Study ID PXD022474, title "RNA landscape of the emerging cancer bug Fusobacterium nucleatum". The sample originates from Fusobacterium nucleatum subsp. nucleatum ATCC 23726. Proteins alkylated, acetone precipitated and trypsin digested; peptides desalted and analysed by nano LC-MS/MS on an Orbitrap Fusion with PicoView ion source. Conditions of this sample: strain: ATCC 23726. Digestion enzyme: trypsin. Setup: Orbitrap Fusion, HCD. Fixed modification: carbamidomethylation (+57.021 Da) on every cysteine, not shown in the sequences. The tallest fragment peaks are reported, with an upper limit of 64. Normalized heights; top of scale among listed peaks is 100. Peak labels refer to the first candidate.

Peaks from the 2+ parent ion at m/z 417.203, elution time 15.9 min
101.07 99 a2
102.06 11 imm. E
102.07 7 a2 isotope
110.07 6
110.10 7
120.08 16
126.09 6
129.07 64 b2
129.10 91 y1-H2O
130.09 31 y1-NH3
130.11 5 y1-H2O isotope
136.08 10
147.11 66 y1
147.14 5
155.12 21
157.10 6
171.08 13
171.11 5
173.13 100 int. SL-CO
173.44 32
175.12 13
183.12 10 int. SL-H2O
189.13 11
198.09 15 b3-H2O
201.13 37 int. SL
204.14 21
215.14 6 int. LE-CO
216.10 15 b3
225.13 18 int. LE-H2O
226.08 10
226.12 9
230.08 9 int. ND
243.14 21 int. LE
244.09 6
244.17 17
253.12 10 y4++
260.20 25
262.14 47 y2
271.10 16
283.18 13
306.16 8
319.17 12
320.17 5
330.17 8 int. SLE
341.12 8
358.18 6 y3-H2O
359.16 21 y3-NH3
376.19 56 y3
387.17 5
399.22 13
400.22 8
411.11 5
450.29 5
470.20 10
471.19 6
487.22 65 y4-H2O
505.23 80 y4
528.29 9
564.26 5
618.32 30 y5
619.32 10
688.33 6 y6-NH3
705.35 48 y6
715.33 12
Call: GASLENDK (confidence 99%)
Modified residues: none
Formula: C33H56N10O15
Calculated monoisotopic mass: 832.3927 Da
Matched intensity: 72%
Backbone bonds with an ion: 6 of 7
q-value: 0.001
Taxon: Fusobacterium nucleatum
Neutral mass: 832.391 Da
Order not fixed by the main ion series: G1-A2